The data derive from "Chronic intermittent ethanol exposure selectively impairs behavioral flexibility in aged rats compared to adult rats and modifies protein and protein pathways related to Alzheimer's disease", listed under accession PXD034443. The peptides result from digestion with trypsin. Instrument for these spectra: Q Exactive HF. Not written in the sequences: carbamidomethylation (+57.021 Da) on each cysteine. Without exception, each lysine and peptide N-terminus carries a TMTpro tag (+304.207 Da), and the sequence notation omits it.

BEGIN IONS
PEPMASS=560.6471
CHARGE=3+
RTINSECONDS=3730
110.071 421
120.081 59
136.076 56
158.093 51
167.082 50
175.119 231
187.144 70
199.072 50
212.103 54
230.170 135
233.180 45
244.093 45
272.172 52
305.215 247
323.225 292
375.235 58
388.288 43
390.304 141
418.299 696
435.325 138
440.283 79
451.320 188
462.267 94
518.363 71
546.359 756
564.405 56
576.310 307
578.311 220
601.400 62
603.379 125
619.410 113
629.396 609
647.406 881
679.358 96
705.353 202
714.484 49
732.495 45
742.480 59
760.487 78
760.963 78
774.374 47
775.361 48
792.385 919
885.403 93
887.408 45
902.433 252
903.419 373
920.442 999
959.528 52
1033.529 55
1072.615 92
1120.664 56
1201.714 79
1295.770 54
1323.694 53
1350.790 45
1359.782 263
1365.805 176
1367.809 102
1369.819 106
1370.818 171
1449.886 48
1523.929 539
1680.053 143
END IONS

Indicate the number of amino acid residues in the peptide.
Length: 12 residues.

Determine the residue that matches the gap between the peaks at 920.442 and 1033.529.
Difference 113.087, in line with leucine or isoleucine (L/I) (residue mass 113.084).

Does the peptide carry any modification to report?
No reportable modification.

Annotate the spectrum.
920.442 y8; 792.385 y7; 647.406 b3; 546.359 b2; 418.299 b1; 629.396 b3-H2O; 903.419 y8-NH3; 576.310 y5; 902.433 y8-H2O; 305.215 cleaved tag; 175.119 y1; 705.353 y6; 390.304 a1; 619.410 a3; 462.267 y4; 760.487 b4; 518.363 a2; 742.480 b4-H2O; 375.235 y3; 1033.529 y9; 158.093 y1-NH3; 775.361 y7-NH3; 774.374 y7-H2O; 244.093 int. EN; 732.495 a4

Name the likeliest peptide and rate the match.
1) LQTLQSENSSLR [0.99]

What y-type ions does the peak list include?
y1, y3, y4, y5, y6, y7, y8 and y9.

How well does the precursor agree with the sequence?
The m/z should be 560.6464 in theory, so the error is +1.2 ppm.

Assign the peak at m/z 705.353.
m/z: 705.353 | Ion: y6 | Description: the last 6 residues (ENSSLR), charge 1+

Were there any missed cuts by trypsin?
Zero.